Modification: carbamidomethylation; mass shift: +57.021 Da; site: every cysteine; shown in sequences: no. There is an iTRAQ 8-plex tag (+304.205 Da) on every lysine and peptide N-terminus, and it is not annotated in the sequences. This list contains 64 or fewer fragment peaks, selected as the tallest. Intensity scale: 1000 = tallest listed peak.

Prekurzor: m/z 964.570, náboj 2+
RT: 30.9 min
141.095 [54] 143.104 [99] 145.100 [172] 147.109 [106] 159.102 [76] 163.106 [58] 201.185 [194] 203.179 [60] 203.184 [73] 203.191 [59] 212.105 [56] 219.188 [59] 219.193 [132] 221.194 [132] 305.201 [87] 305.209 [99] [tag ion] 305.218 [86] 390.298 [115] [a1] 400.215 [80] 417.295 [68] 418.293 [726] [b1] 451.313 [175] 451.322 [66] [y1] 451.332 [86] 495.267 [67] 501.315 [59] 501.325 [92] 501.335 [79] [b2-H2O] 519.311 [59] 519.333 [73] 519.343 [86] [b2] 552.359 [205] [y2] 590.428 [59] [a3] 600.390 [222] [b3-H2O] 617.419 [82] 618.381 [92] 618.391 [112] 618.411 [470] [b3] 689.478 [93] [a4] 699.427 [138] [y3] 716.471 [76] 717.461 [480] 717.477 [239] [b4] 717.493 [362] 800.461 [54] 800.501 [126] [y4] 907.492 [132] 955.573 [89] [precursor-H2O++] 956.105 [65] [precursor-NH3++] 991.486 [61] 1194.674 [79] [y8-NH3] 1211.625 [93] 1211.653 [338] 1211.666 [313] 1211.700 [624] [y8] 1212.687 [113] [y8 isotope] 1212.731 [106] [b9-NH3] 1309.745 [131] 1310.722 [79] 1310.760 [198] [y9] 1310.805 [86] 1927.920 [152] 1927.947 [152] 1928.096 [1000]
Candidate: ITVVPNSLTFTK
Reliability: high, 99%
Formula: C75[13C]14H150N20[15N]2O24 | Monoisotopic mass: 1927.1604 Da | Matched intensity: 40% | Cleavages seen: 8 of 11 | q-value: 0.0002 | Neutral mass: 1927.125 Da | Stretches of unproven order: P5-L8

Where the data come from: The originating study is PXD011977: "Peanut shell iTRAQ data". Sample species: Arachis hypogaea. Recorded for this sample: run type: fraction series; material: shell; extract: high-pH reversed-phase peptide fraction; itraq channels: mixed treatment conditions. The digesting enzyme was trypsin. Measurements were performed with TripleTOF 5600 as the instrument.